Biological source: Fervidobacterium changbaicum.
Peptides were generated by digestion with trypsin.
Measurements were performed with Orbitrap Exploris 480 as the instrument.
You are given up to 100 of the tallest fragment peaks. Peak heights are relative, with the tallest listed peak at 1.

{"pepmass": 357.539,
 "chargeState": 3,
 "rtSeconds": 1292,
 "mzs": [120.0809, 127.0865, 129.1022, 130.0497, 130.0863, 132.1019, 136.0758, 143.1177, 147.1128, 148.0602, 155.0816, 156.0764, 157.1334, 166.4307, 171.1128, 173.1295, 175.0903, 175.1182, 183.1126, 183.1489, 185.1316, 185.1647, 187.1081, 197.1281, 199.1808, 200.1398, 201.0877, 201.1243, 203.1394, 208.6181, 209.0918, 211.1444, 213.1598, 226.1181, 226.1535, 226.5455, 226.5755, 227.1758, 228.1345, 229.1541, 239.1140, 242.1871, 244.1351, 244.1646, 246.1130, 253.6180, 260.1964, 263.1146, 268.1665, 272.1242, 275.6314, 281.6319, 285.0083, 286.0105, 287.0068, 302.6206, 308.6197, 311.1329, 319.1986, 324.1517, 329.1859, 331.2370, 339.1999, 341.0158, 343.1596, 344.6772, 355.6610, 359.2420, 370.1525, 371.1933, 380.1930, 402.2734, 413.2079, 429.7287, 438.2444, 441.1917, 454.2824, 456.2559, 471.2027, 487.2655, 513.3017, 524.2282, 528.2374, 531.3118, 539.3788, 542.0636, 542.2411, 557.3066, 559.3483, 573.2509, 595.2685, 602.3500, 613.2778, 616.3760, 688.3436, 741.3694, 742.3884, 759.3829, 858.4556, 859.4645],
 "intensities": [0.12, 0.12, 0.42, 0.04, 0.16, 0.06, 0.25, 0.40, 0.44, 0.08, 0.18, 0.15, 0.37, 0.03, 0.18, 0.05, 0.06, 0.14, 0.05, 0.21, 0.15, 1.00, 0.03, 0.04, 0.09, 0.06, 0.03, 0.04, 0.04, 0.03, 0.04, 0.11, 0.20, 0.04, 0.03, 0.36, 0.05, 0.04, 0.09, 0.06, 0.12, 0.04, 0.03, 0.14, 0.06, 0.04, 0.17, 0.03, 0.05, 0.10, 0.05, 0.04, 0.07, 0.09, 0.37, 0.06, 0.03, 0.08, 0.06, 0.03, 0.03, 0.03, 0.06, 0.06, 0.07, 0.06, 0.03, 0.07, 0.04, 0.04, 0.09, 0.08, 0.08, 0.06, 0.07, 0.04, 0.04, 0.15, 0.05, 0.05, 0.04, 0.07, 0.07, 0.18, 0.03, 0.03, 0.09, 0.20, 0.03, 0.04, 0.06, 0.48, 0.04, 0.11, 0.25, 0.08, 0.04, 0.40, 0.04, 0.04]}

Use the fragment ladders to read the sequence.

The precursor ion at m/z 357.539 carries charge 3+, so its neutral mass is 1069.595 Da.

From the C-terminus, the y series, with water plus one proton (19.018) as its origin:
y1 147.1128: +128.0950 = K
y3 319.1986: +172.0858 = a gap that may be A + T (this step gives no order)
y4 456.2559: +137.0573 = H
y5 557.3066: +101.0507 = T
y6 688.3436: +131.0370 = M
y7 759.3829: +71.0393 = A
y8 858.4556: +99.0727 = V
End of the y ladder to MH+: 212.15 = a gap that may be L/I + V (this step gives no order)

From these steps alone: (212.15 Da)VAMTH(172.0858 Da)K.

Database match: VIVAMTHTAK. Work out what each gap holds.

212.15 Da is VI, whose residues add up to 212.152.
172.0858 Da is TA, whose residues add up to 172.085.
The whole peptide comes to 1069.595 Da, against 1069.595 measured.

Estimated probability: 0.99
Assigned peaks: 129.1022: y1-18, 130.0863: y1-17, 147.1128: y1, 185.1647: a2, 200.1398: y2-18, 201.1243: y2-17, 213.1598: b2, 319.1986: y3, 344.6772: y6^2, 370.1525: int MTH, 371.1933: y7-18^2, 380.1930: y7^2, 429.7287: y8^2, 438.2444: y4-18, 441.1917: int AMTH, 456.2559: y4, 471.2027: int MTHT, 557.3066: y5, 688.3436: y6, 741.3694: y7-18, 759.3829: y7, 858.4556: y8, 859.4645: y8 isotope